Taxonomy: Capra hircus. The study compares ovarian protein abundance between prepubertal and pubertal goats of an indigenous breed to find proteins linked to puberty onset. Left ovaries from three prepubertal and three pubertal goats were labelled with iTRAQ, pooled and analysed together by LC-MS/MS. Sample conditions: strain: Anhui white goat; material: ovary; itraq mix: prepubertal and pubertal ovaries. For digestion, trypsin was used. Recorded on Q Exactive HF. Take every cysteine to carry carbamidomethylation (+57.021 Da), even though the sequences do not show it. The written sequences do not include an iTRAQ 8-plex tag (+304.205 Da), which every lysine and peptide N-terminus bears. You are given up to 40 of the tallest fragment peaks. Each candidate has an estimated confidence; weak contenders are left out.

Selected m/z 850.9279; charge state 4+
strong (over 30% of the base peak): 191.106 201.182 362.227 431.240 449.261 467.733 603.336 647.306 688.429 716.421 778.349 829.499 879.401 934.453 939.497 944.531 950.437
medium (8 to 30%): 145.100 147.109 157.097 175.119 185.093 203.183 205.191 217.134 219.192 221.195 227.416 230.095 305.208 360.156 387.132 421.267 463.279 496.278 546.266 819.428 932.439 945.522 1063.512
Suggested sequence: GSPGLLDPCEKDPFDTLATMTDQQR 0.99
Modifications: only the fixed ones; Monoisotopic mass: 3399.6900 Da; Precursor mass error: -2.2 ppm; Intensity explained: 74%; Bond coverage: 15 of 24; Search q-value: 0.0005
Peaks accounted for: 944.53 b7, 603.34 b4, 716.42 b5, 431.24 y3, 647.31 y5, 950.44 y8, 449.26 b2, 879.40 y7, 934.45 internal PCEKD, 829.50 b6, 778.35 y6, 362.23 b1, 688.43 a5, 939.50 b12++, 175.12 y1, 360.16 internal DPF, 546.27 y4, 819.43 internal PCEK, 421.27 a2, 496.28 internal PGLLD, 157.10 internal SP-CO, 932.44 y8-H2O, 1063.51 y9, 185.09 internal SP, 387.13 internal PCE